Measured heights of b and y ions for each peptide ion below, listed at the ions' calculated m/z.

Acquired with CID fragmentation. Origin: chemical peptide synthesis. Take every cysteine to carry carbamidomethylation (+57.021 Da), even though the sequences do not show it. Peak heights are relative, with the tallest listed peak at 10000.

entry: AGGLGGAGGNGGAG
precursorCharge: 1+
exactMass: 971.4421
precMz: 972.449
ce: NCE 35
mz_array: [299.1714, 356.1928, 375.1623, 413.2143, 432.1837, 484.2514, 489.2052, 541.2729, 560.2423, 598.2944, 617.2638, 674.2852, 712.3373, 769.3588, 787.3693, 826.3802, 844.3907, 897.4173, 901.4122]
intensity_array: [26, 56, 108, 282, 319, 988, 4116, 526, 2188, 742, 3845, 10000, 5093, 2825, 2242, 3064, 8682, 9565, 1145]
label: ["b4", "b5", "y5", "b6", "y6", "b7", "y7", "b8", "y8", "b9", "y9", "y10", "b10", "b11", "y11", "b12", "y12", "b13", "y13"]

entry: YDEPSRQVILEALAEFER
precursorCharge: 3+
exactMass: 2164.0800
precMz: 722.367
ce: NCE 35
mz_array: [226.1186, 279.0975, 304.1616, 326.1585, 408.1401, 418.2191, 438.6960, 451.2299, 482.7404, 488.2302, 505.1929, 539.2824, 544.7722, 580.2725, 592.2249, 601.3142, 651.3097, 665.8355, 701.3541, 709.3879, 757.8961, 764.3937, 793.4147, 830.9545, 835.4308, 857.9360, 879.4809, 931.4702, 944.0021, 964.4734, 975.4531, 995.9915, 1001.5156, 1077.5575, 1088.5371, 1190.6416, 1201.6212, 1289.7100, 1330.6637, 1401.7009, 1417.7686, 1514.7849, 1585.8220]
intensity_array: [138, 86, 515, 165, 189, 165, 86, 2627, 177, 347, 166, 411, 949, 5317, 450, 1553, 7437, 3660, 10000, 1086, 8374, 3152, 4907, 215, 1560, 5229, 609, 2358, 353, 1379, 763, 2480, 133, 464, 677, 97, 437, 24, 94, 95, 14, 5, 17]
label: ["y3++", "b2", "y2", "y5++", "b3", "y7++", "b7++", "y3", "y8++", "b8++", "b4", "y9++", "b9++", "y4", "b5", "b10++", "y5", "b11++", "b12++", "y12++", "b13++", "y6", "b14++", "y14++", "y7", "b15++", "y15++", "b16++", "y16++", "y8", "b8", "b17++", "y17++", "y9", "b9", "y10", "b10", "y11", "b11", "b12", "y12", "b13", "b14"]

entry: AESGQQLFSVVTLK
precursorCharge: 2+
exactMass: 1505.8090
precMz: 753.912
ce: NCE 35
mz_array: [260.1969, 288.1190, 345.1405, 361.2445, 397.2445, 460.3130, 473.1991, 517.8159, 559.3813, 581.8452, 601.2576, 610.3559, 646.4134, 653.8719, 714.3417, 718.3932, 793.4818, 861.4101, 906.5659, 948.4421, 1034.6245, 1047.5105, 1146.5790, 1162.6830, 1219.7045, 1247.6266, 1306.7366, 1360.7107]
intensity_array: [565, 335, 212, 3130, 122, 3560, 885, 215, 1516, 604, 1400, 202, 6987, 9160, 3359, 809, 10000, 2355, 6230, 794, 8062, 1422, 2573, 730, 1436, 648, 1885, 1053]
label: ["y2", "b3", "b4", "y3", "y7++", "y4", "b5", "y9++", "y5", "y10++", "b6", "y11++", "y6", "y12++", "b7", "y13++", "y7", "b8", "y8", "b9", "y9", "b10", "b11", "y10", "y11", "b12", "y12", "b13"]